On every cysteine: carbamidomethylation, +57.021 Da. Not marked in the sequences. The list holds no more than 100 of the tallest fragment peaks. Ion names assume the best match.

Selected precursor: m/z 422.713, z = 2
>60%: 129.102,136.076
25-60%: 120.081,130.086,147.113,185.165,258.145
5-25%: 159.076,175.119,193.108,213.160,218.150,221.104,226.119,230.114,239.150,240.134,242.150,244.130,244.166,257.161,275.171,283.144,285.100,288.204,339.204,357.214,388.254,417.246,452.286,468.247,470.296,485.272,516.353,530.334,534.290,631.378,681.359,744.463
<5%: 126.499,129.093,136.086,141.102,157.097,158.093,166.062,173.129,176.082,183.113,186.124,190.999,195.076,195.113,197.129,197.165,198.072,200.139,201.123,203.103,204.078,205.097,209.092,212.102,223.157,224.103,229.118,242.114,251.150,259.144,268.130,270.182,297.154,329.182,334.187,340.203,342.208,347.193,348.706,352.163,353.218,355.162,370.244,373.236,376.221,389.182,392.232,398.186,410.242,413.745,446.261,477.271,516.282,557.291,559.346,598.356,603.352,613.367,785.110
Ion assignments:
m/z 147.11: y1
m/z 275.17: y2
m/z 376.22: y3
m/z 477.27: y4
m/z 534.29: y5
m/z 681.36: y6
m/z 129.10: y1-H2O
m/z 130.09: y1-NH3
m/z 257.16: y2-H2O
m/z 258.15: y2-NH3
m/z 516.28: y5-H2O
m/z 283.14: a2
m/z 120.08: F immonium
m/z 136.08: Y immonium
Potential peptides: {"YFGTTQK": "99%"}
Modifications: none | Elemental formula: C39H57N9O12 | Calculated monoisotopic mass: 843.4127 Da | Explained intensity: 49% | Backbone bonds with an ion: 6 of 6 | Species: Treponema denticola | Residues whose order the peaks leave open: none

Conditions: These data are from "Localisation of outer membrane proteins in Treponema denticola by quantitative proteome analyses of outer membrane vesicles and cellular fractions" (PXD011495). Material from Treponema denticola ATCC 35405 was analysed. The sample: strain: ATCC 35405. Proteins were proteolysed with trypsin. MS/MS on Q Exactive, fragmentation by HCD.